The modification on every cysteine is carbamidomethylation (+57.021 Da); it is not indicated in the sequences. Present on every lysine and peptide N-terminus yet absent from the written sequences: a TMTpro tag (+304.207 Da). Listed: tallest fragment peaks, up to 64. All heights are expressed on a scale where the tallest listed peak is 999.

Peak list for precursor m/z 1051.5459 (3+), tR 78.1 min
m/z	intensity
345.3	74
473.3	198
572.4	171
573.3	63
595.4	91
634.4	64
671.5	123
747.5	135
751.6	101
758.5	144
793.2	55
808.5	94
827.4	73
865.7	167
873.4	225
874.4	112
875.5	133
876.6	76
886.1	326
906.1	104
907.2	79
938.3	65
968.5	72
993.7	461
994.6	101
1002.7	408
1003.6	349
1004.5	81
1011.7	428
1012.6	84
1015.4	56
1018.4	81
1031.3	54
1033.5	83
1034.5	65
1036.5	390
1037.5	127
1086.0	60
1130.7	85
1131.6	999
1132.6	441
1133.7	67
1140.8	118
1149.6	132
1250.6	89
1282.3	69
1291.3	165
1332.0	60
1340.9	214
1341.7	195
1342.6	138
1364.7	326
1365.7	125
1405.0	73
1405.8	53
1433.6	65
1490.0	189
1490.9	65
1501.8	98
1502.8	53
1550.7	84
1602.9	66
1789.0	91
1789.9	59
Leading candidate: VTELQQQPLCTSVNTIYDN(+0.98)AVQGLR [95%]
PTMs: deamidation on N19; Mass error: +0.5 ppm; Cleavages seen: 17 of 24; Species: Homo sapiens; Observed mass: 3151.616 Da
Peak annotations: y3 (345.3); y4 (473.3); y5 (572.4); y5 isotope (573.3); b3 (634.4); b9++ (671.5); b4 (747.5); b10++ (751.6); y7 (758.5); y8 (873.4); y8 isotope (874.4); b5 (875.5); b5 isotope (876.6); b13-H2O++ (886.1); b15-H2O++ (993.7); b15++ (1002.7); y18++ (1011.7); y9 (1036.5); y9 isotope (1037.5); y20-H2O++ (1130.7); b7 (1131.6); b7 isotope (1132.6); b17++ (1140.8); y10 (1149.6); y11 (1250.6); b20-H2O++ (1282.3); b20++ (1291.3); b21++ (1340.9); y12 (1364.7); y12 isotope (1365.7); b24++ (1490.0); b10 (1501.8); b10 isotope (1502.8); y14 (1550.7); b11 (1602.9); b13 (1789.0); b13 isotope (1789.9)

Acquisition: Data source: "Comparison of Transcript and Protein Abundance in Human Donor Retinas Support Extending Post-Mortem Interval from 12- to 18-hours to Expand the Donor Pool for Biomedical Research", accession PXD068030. The specimen is from Homo sapiens. Sample conditions: material: retina (macular punch inferior to fovea); mixed in multiplex: post-mortem interval 12 h and 18 h, 7 donors; fraction: high pH fraction 23% acetonitrile. Enzymatic digestion was performed using trypsin. For these measurements the instrument was Orbitrap Eclipse and fragmentation was done by CID. Fragment m/z values are accurate only to about 0.5.